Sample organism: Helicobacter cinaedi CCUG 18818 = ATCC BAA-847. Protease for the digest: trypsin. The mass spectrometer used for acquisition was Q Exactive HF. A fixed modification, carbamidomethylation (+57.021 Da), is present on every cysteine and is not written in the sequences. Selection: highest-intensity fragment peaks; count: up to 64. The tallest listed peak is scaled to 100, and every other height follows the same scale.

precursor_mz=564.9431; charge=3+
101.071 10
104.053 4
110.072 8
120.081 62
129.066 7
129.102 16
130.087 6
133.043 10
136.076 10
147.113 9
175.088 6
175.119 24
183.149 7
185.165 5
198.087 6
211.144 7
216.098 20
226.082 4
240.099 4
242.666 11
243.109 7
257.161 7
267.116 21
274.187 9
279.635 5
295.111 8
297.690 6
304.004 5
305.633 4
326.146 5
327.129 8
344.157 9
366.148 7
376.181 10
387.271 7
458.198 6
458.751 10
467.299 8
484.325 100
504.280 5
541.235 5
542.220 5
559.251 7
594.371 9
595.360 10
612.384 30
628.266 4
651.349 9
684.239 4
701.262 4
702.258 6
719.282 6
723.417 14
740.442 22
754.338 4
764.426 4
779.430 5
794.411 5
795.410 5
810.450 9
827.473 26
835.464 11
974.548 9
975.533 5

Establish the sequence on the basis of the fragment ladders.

The neutral mass is 1691.807 Da for the 3+ precursor at m/z 564.9431.

y ladder from the C-terminus, baseline water + proton = 19.018:
y1 175.119: +156.101 = R
y2 274.187: +99.068 = V
y3 387.271: +113.084 = L/I
y4 484.325: +97.054 = P
y5 612.384: +128.059 = Q
y6 740.442: +128.058 = Q
y7 827.473: +87.031 = S
y8 974.548: +147.075 = F
From the final y ion to the full peptide (MH+): 718.27 = a stretch that the mass alone does not identify

b series, read from the N-terminus, beginning at a proton (1.007):
b2 216.098: +215.091 = possibly N + T, or Q + S (order not shown)
b3 344.157: +128.059 = Q
b4 458.198: +114.041 = N
b5 559.251: +101.053 = T
b6 719.282: +160.031 = C(+57.02)

Sequence with mass gaps: <gap 215.091>QNTCFSQQPLVR. L is written for L/I.

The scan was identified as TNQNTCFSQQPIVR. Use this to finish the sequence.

The gap of 215.091 is TN, calculated 215.091.
Whole peptide: calculated 1691.805 Da, measured 1691.807.

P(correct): 0.99
Fragment annotation: 175.119 y1, 274.187 y2, 387.271 y3, 484.325 y4, 242.666 y4++, 612.384 y5, 740.442 y6, 827.473 y7, 974.548 y8, 216.098 b2, 344.157 b3, 458.198 b4, 559.251 b5, 719.282 b6, 257.161 y2-NH3, 467.299 y4-NH3, 595.360 y5-NH3, 723.417 y6-NH3, 810.450 y7-NH3, 198.087 b2-H2O, 326.146 b3-H2O, 327.129 b3-NH3, 541.235 b5-H2O, 542.220 b5-NH3, 701.262 b6-H2O, 702.258 b6-NH3, 183.149 internal-PI-CO, 211.144 internal-PI, 243.109 internal-NQ, 101.071 immonium Q, 120.081 immonium F, 133.043 immonium C(cam)